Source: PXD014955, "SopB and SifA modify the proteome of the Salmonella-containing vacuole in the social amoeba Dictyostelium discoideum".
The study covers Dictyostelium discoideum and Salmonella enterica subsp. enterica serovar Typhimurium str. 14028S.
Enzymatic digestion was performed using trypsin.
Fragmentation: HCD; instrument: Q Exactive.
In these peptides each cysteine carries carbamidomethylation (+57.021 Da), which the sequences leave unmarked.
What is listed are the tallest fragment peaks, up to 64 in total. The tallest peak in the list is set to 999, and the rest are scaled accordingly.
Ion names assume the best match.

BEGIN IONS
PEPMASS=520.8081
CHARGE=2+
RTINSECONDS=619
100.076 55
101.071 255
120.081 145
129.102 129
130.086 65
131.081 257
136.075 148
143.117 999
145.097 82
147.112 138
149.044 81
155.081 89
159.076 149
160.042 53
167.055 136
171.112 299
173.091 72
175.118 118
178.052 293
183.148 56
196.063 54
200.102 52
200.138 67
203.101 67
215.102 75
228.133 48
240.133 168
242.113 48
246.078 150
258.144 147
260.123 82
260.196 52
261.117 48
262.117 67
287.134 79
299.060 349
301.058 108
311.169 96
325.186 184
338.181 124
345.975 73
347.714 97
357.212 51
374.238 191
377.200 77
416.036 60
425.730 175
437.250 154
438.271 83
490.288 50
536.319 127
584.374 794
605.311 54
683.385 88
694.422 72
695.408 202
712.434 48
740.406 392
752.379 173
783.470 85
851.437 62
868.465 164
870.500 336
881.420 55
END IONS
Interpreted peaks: y1 147.112, y2 260.196, y3 374.238, y5 584.374, y6 712.434, y7 783.470, y8 870.500, b2 171.112, b3 258.144, y1-H2O 129.102, y1-NH3 130.086, y3-NH3 357.212, y6-NH3 695.408, b3-H2O 240.133, b4-H2O 311.169, a2 143.117, int. SAQ 287.134, int. PIN 325.186, int. PINL 438.271, imm. Q 101.071
Rank 1: GISAQPINLK [firm]
Calculated monoisotopic mass: 1039.6026 Da
Precursor error: -0.9 ppm
Matched intensity: 47%
Cleavages seen: 7 of 9
Protein: Dynamin-A (dymA, Q94464)
Taxon: Dictyostelium discoideum
Neutral mass: 1039.602 Da
Residues whose order the peaks leave open: G1-I2, P6-I7